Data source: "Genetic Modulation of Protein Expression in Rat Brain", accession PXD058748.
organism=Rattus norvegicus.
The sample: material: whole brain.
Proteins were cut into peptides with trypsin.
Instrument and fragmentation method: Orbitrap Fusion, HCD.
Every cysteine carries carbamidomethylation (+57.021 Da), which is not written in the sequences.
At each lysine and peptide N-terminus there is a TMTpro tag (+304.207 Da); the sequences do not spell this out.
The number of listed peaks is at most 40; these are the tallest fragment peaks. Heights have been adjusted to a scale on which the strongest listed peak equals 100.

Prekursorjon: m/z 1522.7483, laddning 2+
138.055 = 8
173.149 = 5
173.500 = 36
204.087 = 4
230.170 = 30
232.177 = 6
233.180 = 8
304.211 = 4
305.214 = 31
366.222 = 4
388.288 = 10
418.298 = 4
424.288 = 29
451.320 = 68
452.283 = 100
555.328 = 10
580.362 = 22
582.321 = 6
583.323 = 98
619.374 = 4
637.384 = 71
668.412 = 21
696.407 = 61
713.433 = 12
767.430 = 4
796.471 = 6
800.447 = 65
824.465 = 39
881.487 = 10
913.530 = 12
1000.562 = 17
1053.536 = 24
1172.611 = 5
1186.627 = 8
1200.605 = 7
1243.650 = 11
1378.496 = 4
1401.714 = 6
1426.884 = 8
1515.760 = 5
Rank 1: FMIQGGDFSNQNGTGGESIYGEK
Certainty: almost certain, 99%
Formula: C120[13C]14H204N30[15N]4O44S
Monoisotopic mass: 3043.4842 Da
Precursor error: -0.7 ppm
Share of listed intensity explained: 83%
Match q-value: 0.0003
Measured neutral mass: 3043.482 Da
Residues whose order the peaks leave open: G6-D7, S9-Q11, G13-T14, G16-E17
Peak assignments: b1 at 452.283, b2 at 583.323, y3 at 637.384, y1 at 451.320, y4 at 800.447, b3 at 696.407, b4 at 824.465, tag ion at 305.214, a1 at 424.288, b7 at 1053.536, y2 at 580.362, a3 at 668.412, y6 at 1000.562, y5 at 913.530, y9 at 1243.650, b5 at 881.487, a2 at 555.328, y8 at 1186.627, b8 at 1200.605, y11 at 1401.714, a4 at 796.471, a8 at 1172.611, y12 at 1515.760, y3-H2O at 619.374